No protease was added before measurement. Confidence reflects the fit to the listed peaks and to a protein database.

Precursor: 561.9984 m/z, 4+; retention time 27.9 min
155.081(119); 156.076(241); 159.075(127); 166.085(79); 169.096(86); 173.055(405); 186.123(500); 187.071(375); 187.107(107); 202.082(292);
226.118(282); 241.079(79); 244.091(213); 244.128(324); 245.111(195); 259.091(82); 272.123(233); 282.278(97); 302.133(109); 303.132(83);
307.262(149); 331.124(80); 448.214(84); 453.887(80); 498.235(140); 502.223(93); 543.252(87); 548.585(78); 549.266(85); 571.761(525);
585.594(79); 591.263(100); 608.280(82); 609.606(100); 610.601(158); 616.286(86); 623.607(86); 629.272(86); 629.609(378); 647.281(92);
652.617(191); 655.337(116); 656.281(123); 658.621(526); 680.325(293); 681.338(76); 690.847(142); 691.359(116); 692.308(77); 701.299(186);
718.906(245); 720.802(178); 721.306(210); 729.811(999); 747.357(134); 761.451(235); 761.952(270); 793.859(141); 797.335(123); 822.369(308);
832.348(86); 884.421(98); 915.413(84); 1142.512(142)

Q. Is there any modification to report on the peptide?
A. No modification to report.

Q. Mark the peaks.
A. y5 at 591.263; y6 +R at 747.357; y7 +H at 884.421; y10²⁺ +GGS at 543.252; y11 +G at 1142.512; y11²⁺ at 571.761; y12²⁺ +D at 629.272; y14²⁺ +GS at 701.299; y15²⁺ +G at 729.811; y16²⁺ +K at 793.859; y17²⁺ +G at 822.369; y17³⁺ at 548.585; y19²⁺ +GE at 915.413; y19³⁺ at 610.601; y20³⁺ +G at 629.609; y21³⁺ +S at 658.621; b2 +DG at 173.055; b3 +V at 272.123; y2-H2O at 259.091; y15-H2O²⁺ at 720.802; y15-NH3²⁺ at 721.306; a3 at 244.128; GE-CO internal at 159.075; VS-H2O internal at 169.096; GK internal at 186.123; GE internal at 187.071; VS internal at 187.107; SGG internal at 202.082; GGE internal at 244.091; SGGE internal at 331.124

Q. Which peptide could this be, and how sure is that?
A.
1) DGVSGGEGKGGSDGGGSHRKEGEE (prob. 99%)

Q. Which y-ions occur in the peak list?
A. y5, y6, y7, y10, y11, y12, y14, y15, y16, y17, y19, y20 and y21.

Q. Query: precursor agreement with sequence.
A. Calculated m/z: 561.9983; error: +0.3 ppm.

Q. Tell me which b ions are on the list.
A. b2 and b3.

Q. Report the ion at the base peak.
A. That peak, m/z 729.811, is y15²⁺: the last 15 residues (GGSDGGGSHRKEGEE), charge 2+.